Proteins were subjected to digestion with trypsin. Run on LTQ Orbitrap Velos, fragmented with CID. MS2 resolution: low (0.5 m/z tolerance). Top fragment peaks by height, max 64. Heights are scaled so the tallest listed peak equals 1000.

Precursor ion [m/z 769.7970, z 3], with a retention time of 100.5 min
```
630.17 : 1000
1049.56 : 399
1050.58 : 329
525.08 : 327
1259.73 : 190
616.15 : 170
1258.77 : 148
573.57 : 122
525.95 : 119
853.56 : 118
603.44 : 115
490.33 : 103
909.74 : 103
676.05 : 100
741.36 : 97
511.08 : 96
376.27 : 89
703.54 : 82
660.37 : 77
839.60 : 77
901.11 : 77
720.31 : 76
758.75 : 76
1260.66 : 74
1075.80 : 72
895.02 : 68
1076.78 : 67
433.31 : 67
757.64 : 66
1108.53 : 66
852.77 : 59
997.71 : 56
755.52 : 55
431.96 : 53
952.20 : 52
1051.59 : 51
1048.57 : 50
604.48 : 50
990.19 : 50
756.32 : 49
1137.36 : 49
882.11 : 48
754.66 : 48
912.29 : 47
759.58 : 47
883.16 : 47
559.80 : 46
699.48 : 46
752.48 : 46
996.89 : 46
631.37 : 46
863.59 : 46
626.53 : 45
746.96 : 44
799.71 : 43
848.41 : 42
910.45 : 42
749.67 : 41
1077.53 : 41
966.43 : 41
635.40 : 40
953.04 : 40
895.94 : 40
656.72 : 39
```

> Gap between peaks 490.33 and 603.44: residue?
A residue mass of 113.08, that of leucine or isoleucine (L/I), matches the observed gap of 113.11.

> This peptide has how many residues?
The peptide has 12 residues.

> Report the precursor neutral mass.
A neutral mass of 2306.369 Da follows from (m/z − 1.00728) × 3.

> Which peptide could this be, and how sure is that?
(tmt)-FK(tmt)QWPIPWYLNK(tmt) (almost certain, 99%)

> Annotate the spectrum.
376.27: y1
490.33: y2
525.08: b4++ or y6++
573.57: b5++ or y7-NH3++
603.44: y3
604.48: y3 M+1
630.17: b6++ or y8++
909.74: b10++
1048.57: b4
1049.56: y6
1050.58: y6 M+1
1258.77: b6
1259.73: y8
1260.66: y8 M+1

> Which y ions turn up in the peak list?
y1, y2, y3, y6 and y8.

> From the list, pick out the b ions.
b4, b6 and b10.